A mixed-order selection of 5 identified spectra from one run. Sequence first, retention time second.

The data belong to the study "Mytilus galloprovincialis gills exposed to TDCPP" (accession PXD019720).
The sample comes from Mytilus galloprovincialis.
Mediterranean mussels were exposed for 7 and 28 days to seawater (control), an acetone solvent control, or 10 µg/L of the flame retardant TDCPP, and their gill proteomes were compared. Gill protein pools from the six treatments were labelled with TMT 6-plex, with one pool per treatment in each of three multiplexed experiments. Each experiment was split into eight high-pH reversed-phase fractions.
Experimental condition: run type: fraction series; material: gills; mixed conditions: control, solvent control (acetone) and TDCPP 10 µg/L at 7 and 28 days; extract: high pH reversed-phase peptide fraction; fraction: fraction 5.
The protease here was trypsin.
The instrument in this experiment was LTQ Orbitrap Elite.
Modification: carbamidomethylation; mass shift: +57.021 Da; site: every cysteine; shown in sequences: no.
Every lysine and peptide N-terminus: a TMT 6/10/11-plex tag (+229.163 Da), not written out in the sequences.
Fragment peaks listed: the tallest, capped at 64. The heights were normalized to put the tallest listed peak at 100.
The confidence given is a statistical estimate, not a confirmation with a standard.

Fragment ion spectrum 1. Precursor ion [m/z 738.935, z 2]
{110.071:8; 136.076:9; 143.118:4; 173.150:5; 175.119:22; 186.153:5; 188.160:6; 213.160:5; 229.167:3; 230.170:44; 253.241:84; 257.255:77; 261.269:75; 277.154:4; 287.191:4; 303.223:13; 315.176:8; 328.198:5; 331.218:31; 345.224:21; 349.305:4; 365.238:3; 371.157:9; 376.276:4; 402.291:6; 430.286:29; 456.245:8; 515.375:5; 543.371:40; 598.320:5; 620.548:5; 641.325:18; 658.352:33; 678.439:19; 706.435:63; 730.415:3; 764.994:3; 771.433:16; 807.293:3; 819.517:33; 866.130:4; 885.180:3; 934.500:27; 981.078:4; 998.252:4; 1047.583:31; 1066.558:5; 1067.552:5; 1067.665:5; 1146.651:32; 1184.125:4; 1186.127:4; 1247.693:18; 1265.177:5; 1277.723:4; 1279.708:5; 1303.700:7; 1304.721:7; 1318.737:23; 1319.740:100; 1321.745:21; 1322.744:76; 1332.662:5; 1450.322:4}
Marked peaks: 136.076 (imm(Y)), 175.119 (y1), 230.170 (intact tag), 303.223 (a1), 328.198 (y3-NH3), 331.218 (b1), 345.224 (y3), 371.157 (internal PSEG), 402.291 (a2), 430.286 (b2), 515.375 (a3), 543.371 (b3), 641.325 (y6-NH3), 658.352 (y6), 678.439 (a4), 706.435 (b4), 730.415 (parent-NH3^2), 771.433 (y7), 819.517 (b5), 934.500 (y8), 1047.583 (y9), 1146.651 (y10)
Best match: TVLYIPSEGLR [0.99]
tR = 140.3 min

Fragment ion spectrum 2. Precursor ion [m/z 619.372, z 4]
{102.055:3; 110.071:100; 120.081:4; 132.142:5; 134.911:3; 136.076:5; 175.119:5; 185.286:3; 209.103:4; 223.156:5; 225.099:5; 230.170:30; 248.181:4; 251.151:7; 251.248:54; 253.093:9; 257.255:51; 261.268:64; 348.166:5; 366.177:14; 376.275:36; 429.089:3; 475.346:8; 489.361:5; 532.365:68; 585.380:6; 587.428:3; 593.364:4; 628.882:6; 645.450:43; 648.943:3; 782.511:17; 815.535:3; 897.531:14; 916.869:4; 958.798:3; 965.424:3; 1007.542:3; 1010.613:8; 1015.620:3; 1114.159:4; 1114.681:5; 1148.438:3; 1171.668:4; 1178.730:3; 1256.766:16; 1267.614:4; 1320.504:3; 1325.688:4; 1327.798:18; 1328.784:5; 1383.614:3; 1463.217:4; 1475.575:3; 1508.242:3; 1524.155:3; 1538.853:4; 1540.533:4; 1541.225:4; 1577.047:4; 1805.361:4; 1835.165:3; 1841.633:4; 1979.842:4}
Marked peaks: 102.055 (imm(E)), 110.071 (imm(H)), 209.103 (internal AH), 223.156 (internal HL-CO), 225.099 (internal DH-CO), 230.170 (intact tag), 251.151 (internal HL), 253.093 (internal DH), 366.177 (internal HLD), 376.275 (y1), 475.346 (y2), 532.365 (y3), 587.428 (b1), 593.364 (b7^2), 628.882 (b8^2), 645.450 (y4), 782.511 (y5), 815.535 (b3), 897.531 (y6), 1010.613 (y7), 1015.620 (b5), 1114.681 (b6), 1256.766 (b8), 1327.798 (b9)
Best match: KLDEAVAAAHLDHLGVK [0.99]
tR = 122.6 min

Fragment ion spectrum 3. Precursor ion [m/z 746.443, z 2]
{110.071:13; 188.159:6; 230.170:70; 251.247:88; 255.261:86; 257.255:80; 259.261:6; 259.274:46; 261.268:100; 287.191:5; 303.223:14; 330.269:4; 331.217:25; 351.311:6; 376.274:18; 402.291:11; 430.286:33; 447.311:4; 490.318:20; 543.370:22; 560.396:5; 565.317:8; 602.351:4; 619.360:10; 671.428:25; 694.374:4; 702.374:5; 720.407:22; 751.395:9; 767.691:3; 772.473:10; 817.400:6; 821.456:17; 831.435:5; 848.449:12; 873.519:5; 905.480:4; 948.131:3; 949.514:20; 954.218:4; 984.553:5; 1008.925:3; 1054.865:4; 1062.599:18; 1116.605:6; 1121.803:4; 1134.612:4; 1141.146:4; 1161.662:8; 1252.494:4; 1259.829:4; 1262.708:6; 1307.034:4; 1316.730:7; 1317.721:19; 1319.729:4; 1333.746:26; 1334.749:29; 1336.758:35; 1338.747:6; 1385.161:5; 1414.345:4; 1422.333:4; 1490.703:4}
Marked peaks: 230.170 (intact tag), 303.223 (a1), 331.217 (b1), 376.274 (y1), 402.291 (a2), 430.286 (b2), 490.318 (y2), 543.370 (b3), 619.360 (y3), 671.428 (b4), 720.407 (y4), 772.473 (b5), 821.456 (y5), 873.519 (b6), 949.514 (y6), 984.553 (b7-H2O), 1062.599 (y7), 1116.605 (b8), 1161.662 (y8)
Best match: TVLQTTENK [0.99]
tR = 80.6 min

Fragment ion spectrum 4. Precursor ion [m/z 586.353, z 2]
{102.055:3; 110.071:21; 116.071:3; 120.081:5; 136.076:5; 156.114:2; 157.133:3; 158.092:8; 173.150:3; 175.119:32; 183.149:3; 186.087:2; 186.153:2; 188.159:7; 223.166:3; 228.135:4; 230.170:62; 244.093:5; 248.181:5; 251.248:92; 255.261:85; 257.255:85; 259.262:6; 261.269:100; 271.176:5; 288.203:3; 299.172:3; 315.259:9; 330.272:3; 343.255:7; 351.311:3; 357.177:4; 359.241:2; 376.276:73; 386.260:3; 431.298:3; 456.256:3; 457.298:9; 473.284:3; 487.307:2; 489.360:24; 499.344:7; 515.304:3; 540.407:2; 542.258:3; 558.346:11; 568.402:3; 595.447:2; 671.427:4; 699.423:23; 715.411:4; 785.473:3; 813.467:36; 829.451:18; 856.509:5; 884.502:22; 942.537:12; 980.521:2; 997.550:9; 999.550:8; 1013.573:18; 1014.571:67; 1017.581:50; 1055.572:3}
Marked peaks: 102.055 (imm(E)), 158.092 (y1-NH3), 175.119 (y1), 230.170 (intact tag), 271.176 (y2-NH3), 288.203 (y2), 315.259 (a1), 343.255 (b1), 359.241 (y3), 456.256 (y4-NH3), 457.298 (b2), 473.284 (y4), 558.346 (a3), 671.427 (a4), 699.423 (b4), 715.411 (y6), 785.473 (a5), 813.467 (b5), 829.451 (y7), 856.509 (a6), 884.502 (b6)
Best match: LNELNALR [0.99]
tR = 116.2 min

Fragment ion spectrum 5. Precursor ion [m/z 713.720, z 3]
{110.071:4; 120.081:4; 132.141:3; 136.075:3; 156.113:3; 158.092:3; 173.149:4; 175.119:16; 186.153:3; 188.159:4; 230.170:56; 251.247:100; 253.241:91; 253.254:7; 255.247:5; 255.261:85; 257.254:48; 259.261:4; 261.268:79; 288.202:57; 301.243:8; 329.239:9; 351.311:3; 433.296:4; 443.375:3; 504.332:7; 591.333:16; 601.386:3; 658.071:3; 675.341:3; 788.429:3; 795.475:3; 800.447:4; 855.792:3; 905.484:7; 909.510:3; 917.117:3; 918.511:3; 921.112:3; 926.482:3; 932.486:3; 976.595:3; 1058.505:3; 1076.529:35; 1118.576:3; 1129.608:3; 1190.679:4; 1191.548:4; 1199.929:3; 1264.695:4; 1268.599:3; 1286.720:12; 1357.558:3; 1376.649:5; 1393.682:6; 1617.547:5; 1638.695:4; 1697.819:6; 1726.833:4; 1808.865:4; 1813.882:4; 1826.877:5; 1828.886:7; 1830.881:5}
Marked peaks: 120.081 (imm(F)), 158.092 (y1-NH3), 175.119 (y1), 230.170 (intact tag), 288.202 (y2), 301.243 (a1), 329.239 (b1), 591.333 (b3), 675.341 (y6), 788.429 (y7), 926.482 (b14^2), 932.486 (y9), 1076.529 (y11), 1191.548 (y12), 1264.695 (b8)
Best match: VFDKDGSGSISANDLR [0.99]
tR = 113.4 min